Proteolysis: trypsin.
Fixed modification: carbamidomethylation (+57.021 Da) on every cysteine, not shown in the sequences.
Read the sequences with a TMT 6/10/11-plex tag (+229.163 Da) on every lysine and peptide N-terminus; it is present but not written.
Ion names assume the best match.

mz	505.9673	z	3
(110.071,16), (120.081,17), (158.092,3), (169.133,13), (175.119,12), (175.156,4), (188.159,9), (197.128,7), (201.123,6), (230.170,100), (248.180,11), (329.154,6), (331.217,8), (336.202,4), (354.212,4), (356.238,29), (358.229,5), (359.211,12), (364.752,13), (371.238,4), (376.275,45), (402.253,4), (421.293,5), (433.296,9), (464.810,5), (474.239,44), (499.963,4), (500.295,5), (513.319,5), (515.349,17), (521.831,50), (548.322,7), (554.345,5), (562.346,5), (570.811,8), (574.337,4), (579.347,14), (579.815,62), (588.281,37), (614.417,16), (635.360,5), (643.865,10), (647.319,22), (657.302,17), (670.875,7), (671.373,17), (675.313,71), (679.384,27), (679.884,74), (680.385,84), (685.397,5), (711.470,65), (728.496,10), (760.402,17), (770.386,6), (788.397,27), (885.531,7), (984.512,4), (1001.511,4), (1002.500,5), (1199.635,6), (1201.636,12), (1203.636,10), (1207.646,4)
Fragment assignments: 230.170 tag ion, 675.313 b4, 711.470 y4-NH3, 521.831 y7²⁺, 376.275 y1, 474.239 b2, 588.281 b3, 356.238 y4-NH3²⁺, 788.397 b5, 647.319 a4, 515.349 y2-NH3, 657.302 b4-H2O, 760.402 a5, 614.417 y3-NH3, 579.347 y8²⁺, 364.752 y4²⁺, 169.133 int PV-CO, 359.211 b1, 728.496 y4, 331.217 a1, 570.811 b8²⁺, 197.128 int PV, 770.386 b5-H2O, 201.123 int SL, 500.295 precursor-NH3³⁺, 421.293 y5²⁺, 464.810 y6²⁺, 513.319 y7-NH3²⁺, 984.512 b7, 499.963 precursor-H2O³⁺
Best match: EDNSLPVRK
Reliability: 0.99
Modifications: only the fixed ones | Calculated monoisotopic mass: 1514.8822 Da | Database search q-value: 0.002 | Neutral mass: 1514.880 Da